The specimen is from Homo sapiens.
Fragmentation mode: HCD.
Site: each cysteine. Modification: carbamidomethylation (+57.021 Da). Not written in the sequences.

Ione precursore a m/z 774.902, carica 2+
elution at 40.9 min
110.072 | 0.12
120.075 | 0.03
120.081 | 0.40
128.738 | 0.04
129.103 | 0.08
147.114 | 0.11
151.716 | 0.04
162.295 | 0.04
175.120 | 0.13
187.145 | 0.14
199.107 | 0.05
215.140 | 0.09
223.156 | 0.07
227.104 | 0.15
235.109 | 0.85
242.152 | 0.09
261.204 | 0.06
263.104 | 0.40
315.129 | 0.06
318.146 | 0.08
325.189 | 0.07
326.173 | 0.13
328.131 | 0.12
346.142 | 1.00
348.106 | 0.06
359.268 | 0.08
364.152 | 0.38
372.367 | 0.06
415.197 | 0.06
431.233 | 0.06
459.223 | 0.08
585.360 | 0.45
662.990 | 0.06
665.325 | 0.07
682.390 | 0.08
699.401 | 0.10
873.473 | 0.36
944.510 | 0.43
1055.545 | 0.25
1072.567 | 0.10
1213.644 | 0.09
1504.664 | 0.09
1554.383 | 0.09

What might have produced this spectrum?
DFTLQASSNPEVIK, 99%

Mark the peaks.
imm. F at 120.081, y1-H2O+ at 129.103, y1+ at 147.114, int TL-CO at 187.145, int PE-CO at 199.107, int TL at 215.140, int PE at 227.104, a2+ at 235.109, int LQ at 242.152, b2+ at 263.104, int PEV at 326.173, b3-H2O+ at 346.142, y3+ at 359.268, b3+ at 364.152, b4-H2O+ at 459.223, y5+ at 585.360, y6+ at 699.401, y8+ at 873.473, y9+ at 944.510, y10-NH3+ at 1055.545, y10+ at 1072.567